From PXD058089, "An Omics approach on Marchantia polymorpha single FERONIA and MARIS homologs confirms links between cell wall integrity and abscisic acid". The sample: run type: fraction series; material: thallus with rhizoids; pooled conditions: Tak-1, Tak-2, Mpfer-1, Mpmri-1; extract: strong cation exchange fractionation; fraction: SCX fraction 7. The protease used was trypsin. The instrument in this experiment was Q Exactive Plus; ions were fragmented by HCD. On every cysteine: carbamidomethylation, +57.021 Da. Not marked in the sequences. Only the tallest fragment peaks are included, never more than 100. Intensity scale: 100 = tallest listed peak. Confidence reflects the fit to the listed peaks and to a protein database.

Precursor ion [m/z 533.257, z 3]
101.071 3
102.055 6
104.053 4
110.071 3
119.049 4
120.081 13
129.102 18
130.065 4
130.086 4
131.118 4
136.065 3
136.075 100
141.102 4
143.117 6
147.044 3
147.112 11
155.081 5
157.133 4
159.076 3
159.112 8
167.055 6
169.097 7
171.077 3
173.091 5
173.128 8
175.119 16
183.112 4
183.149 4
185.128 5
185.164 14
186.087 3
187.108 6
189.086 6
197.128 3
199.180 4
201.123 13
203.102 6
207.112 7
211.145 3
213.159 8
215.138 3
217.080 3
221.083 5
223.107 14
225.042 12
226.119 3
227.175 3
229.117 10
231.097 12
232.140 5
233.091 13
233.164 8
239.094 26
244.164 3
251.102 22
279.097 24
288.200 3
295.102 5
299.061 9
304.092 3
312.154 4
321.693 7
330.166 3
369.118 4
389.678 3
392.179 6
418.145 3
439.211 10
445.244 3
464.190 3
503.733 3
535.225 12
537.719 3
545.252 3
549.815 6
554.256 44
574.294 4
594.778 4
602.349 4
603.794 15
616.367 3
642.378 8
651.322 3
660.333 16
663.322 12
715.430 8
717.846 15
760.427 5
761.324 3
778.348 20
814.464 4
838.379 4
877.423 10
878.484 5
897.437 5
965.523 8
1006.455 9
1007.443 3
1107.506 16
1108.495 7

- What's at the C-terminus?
  R, arginine.

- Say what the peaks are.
    102.055 immonium E
  136.075 immonium Y
  173.128 int. VT-28
  175.119 y1
  183.112 int. VT-18
  185.164 int. LV-28
  201.123 int. VT
  203.102 int. TE-28
  213.159 int. LV
  229.117 int. DL
  231.097 int. TE
  251.102 a2
  279.097 b2
  312.154 int. VTE-18
  330.166 int. VTE
  389.678 y6(2+)
  392.179 b3
  439.211 y7(2+)
  464.190 y3
  503.733 y8(2+)
  535.225 y4
  545.252 y9-18(2+)
  554.256 y9(2+)
  594.778 y10-18(2+)
  603.794 y10(2+)
  651.322 y11-18(2+)
  660.333 y11(2+)
  663.322 y5
  717.846 y12(2+)
  761.324 y6-17
  778.348 y6
  877.423 y7
  1006.455 y8
  1107.506 y9

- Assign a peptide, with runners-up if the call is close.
  YDLVTEVDKACER [high, 99%]

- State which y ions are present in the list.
  y1, y3, y4, y5, y6, y7, y8, y9, y10, y11 and y12.

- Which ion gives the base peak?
  The peak at m/z 136.075 comes from immonium Y, that is, the immonium ion of tyrosine.